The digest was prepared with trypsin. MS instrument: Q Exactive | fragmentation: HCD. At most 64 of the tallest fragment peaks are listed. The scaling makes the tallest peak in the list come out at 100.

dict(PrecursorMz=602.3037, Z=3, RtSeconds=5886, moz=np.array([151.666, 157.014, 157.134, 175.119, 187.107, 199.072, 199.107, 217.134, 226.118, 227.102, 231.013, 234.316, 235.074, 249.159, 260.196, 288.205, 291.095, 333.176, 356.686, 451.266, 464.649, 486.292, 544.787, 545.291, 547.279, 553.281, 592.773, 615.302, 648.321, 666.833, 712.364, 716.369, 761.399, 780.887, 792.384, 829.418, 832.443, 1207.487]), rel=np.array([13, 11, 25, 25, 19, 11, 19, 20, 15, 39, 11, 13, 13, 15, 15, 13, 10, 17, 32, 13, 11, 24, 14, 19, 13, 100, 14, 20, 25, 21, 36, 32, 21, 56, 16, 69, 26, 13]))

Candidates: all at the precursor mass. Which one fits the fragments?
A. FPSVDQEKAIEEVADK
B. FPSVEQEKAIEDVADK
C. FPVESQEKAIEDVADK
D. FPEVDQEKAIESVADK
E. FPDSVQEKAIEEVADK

D, sequence FPEVDQEKAIESVADK. Matched ions (b and y): 3 for A, 4 for B, 5 for C, 9 for D and 3 for E.

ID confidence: 99%
Peaks accounted for: 333.176 is y3 | 648.321 is y6 | 761.399 is y7 | 832.443 is y8 | 545.291 is y10^2 | 666.833 is y12^2 | 716.369 is y13^2 | 780.887 is y14^2 | 829.418 is y15^2 | 553.281 is y15^3 | 217.134 is a2